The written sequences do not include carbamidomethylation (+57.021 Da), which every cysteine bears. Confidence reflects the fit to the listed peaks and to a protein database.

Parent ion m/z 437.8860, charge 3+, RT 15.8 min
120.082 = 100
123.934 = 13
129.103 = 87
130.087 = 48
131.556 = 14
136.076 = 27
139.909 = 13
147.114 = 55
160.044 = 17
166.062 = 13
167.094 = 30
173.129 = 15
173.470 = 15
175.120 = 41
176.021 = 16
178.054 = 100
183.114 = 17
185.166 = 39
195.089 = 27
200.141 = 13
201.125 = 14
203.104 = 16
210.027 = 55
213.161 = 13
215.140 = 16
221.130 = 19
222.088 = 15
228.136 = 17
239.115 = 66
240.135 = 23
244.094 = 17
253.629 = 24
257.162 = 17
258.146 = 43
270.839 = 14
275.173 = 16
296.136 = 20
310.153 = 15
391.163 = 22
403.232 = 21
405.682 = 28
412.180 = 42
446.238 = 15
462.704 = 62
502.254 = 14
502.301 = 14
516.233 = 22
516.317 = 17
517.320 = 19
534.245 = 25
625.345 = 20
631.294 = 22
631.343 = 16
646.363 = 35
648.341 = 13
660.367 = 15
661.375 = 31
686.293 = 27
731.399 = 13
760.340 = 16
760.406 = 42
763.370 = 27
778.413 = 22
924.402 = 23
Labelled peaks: y1 = 147.114 | y2 = 275.173 | y4 = 502.301 | y5 = 631.343 | y6 = 778.413 | b2 = 239.115 | b3 = 310.153 | b5 = 534.245 | b7++ = 405.682 | b8 = 924.402 | b8++ = 462.704 | y1-H2O = 129.103 | y1-NH3 = 130.087 | y2-H2O = 257.162 | y2-NH3 = 258.146 | y6-H2O = 760.406 | b5-H2O = 516.233 | int HAS = 296.136 | int FEN = 391.163 | immonium F = 120.082
Ranking:
1. THASHFENIQK (99%)
Precursor error: -0.4 ppm | Share of listed intensity explained: 43% | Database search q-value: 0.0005

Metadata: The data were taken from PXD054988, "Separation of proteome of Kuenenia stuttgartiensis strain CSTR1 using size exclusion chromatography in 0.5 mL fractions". Sample organism: Candidatus Kuenenia stuttgartensis. The sample: run type: fraction series; strain: CSTR1; material: cell extract; extract: size exclusion fraction F17 (0.5 mL); fraction: F17. Proteins were subjected to digestion with trypsin. For these measurements the instrument was Orbitrap Fusion and fragmentation was done by HCD.